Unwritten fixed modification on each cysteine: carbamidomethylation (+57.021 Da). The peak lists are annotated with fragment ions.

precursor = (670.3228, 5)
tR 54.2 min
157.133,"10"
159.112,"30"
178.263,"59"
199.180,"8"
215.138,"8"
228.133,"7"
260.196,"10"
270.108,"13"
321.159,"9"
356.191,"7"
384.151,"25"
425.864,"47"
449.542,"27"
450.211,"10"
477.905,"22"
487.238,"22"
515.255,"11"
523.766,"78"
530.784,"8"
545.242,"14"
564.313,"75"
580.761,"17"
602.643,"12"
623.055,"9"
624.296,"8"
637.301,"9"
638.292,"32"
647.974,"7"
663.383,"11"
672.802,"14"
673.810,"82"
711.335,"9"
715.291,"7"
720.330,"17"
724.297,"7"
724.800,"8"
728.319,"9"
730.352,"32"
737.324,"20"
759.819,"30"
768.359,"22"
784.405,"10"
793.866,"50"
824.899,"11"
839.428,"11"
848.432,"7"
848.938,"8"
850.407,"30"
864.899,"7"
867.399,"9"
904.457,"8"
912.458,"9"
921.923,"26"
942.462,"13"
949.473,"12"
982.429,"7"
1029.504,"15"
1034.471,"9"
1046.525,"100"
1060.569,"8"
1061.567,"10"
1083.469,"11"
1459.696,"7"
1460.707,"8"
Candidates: no peptide assigned
Measured neutral mass: 3346.578 Da

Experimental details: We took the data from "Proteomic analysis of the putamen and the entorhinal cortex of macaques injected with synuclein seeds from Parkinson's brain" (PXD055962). Baboons were injected in the striatum with small or large alpha-synuclein proteopathic seeds purified from Parkinson's disease brains to study prion-like spreading in primates. Proteomics of the putamen (local) and entorhinal cortex (distant) was performed to assess temporal and spatial responses to seed injection. Sample conditions: organism: Papio (baboon). Enzyme: trypsin. Run on Orbitrap Fusion Lumos, fragmented with HCD.